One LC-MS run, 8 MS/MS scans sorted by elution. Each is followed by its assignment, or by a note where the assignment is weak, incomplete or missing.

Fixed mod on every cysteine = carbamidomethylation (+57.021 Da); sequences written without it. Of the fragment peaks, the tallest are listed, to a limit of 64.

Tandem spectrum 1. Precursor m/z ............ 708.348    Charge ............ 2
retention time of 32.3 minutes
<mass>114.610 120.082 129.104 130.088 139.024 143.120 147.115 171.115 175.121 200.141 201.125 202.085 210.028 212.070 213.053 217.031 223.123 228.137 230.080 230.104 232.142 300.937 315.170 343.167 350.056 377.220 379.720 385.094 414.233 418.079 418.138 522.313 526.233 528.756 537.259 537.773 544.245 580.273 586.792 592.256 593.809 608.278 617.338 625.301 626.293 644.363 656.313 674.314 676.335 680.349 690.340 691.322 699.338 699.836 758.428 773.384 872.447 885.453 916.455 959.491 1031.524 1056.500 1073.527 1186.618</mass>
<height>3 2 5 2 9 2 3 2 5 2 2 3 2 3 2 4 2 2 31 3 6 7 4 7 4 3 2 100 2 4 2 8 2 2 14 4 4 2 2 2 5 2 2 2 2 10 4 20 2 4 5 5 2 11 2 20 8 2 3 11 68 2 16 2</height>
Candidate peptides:
1) DNINSVVHCTTR	very strong
Order not fixed by the main ion series: D1-N2
Fragment annotation: y1 at 175.121; y3 at 377.220; y4 at 537.259; y5 at 674.314; y6 at 773.384; y7 at 872.447; y8 at 959.491; y9 at 1073.527; y10 at 1186.618; y10^2+ at 593.809; b2 at 230.080; b3 at 343.167; b5 at 544.245; y9-NH3 at 1056.500; y9-NH3^2+ at 528.756; b2-H2O at 212.070; b2-NH3 at 213.053; b5-H2O at 526.233; b6-H2O at 625.301; b6-NH3 at 626.293; a2 at 202.085; a3 at 315.170; p-H2O^2+ at 699.338; p-NH3^2+ at 699.836

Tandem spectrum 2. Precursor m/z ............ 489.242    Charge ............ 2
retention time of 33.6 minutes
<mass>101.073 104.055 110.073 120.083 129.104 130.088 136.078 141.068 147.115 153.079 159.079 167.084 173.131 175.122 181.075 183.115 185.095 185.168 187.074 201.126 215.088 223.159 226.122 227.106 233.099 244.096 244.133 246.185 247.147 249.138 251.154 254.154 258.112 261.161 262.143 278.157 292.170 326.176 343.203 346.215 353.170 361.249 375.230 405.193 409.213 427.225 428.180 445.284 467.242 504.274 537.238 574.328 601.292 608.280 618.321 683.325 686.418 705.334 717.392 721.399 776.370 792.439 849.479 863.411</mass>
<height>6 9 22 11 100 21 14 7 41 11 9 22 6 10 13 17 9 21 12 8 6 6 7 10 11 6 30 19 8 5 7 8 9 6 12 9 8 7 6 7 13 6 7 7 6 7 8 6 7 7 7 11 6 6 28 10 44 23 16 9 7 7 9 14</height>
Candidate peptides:
1) EMVNELDK	very strong
Order not fixed by the main ion series: E1-M2
Fragment annotation: y1 at 147.115; y2 at 262.143; y3 at 375.230; y4 at 504.274; y5 at 618.321; y6 at 717.392; y1-H2O at 129.104; y1-NH3 at 130.088; y2-H2O at 244.133; y5-NH3 at 601.292; a2 at 233.099; imm(M) at 104.055
Probably mixed in: ADAFEVAQK, 2+, precursor 489.76. Ions: b2 at 187.074; b3 at 258.112; y3 at 346.215; y4 at 445.284; y5 at 574.328; y6 at 721.399; y7 at 792.439

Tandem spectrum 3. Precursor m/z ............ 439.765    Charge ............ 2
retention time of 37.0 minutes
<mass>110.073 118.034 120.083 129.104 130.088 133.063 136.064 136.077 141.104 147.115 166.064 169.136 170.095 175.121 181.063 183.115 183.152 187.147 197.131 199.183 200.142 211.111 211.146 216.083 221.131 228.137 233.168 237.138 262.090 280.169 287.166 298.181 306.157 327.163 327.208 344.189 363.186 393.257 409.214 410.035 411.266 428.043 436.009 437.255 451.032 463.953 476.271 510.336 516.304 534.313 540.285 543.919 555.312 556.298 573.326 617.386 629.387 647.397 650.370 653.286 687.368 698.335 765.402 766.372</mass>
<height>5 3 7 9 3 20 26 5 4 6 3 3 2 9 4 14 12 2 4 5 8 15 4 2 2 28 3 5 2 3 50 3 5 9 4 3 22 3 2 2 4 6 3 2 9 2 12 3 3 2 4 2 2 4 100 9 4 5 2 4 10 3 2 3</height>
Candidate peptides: not identified

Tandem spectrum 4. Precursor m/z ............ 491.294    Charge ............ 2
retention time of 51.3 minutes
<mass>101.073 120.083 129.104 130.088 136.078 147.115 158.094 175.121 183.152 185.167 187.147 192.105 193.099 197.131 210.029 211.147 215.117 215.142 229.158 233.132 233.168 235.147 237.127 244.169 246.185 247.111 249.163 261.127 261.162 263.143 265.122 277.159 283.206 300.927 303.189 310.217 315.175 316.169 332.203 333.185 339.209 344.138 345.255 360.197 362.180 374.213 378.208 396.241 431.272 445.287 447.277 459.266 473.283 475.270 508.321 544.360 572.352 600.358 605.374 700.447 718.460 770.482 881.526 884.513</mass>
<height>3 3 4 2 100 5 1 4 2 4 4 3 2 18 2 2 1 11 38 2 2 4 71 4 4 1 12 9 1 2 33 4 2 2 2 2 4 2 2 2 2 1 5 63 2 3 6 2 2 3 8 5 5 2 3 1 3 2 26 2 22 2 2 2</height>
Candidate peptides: unidentified

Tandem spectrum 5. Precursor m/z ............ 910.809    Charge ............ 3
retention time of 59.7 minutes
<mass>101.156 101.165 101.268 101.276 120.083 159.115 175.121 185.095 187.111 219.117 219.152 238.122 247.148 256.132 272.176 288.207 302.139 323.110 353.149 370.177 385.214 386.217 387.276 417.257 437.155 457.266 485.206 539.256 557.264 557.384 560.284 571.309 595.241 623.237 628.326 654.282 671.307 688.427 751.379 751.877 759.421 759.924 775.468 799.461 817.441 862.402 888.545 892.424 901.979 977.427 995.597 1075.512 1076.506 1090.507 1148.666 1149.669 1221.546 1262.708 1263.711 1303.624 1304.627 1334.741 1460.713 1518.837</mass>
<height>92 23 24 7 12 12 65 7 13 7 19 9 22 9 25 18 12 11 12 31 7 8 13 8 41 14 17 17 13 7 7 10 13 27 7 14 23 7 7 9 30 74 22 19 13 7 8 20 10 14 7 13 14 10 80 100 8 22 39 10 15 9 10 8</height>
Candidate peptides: no reliable match

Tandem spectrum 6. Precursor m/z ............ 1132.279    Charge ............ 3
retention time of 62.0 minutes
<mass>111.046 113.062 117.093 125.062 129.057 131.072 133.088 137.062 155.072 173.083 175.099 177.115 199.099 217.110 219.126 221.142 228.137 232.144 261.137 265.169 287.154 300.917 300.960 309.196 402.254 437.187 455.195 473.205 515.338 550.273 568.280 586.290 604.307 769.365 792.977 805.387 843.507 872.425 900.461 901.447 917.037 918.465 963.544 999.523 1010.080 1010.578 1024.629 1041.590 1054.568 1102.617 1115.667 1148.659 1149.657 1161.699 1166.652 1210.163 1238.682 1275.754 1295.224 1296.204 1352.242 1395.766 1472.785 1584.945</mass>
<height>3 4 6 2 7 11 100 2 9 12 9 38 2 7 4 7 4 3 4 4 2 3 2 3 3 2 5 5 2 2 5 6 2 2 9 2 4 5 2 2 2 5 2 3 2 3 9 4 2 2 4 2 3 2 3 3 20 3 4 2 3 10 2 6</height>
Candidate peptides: unknown

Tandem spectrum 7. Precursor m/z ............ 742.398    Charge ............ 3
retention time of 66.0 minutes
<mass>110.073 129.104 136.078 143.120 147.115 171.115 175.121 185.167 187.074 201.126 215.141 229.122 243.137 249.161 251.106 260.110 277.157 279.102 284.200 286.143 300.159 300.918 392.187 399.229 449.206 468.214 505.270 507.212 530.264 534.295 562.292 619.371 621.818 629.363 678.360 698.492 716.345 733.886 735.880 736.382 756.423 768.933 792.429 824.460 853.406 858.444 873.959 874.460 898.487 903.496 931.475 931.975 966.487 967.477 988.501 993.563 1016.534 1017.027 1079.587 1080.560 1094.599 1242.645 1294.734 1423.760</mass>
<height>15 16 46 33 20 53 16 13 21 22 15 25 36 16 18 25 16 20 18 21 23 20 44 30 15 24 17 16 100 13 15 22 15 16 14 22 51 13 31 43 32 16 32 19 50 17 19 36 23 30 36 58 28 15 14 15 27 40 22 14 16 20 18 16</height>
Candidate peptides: unidentified

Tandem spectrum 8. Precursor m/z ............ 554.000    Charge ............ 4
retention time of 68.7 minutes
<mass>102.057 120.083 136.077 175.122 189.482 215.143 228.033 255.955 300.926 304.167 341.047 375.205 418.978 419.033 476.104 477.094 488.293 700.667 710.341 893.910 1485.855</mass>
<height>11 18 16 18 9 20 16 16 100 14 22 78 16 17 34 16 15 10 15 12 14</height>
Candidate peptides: not identified

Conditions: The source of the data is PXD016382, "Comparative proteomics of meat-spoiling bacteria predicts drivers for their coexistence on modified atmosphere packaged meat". Sample conditions: material: bacterial cells; medium: meat simulation medium; time: exponential growth phase. Proteins were cut into peptides with trypsin. The measurements used Q Exactive HF-X as the mass spectrometer and HCD for fragmentation.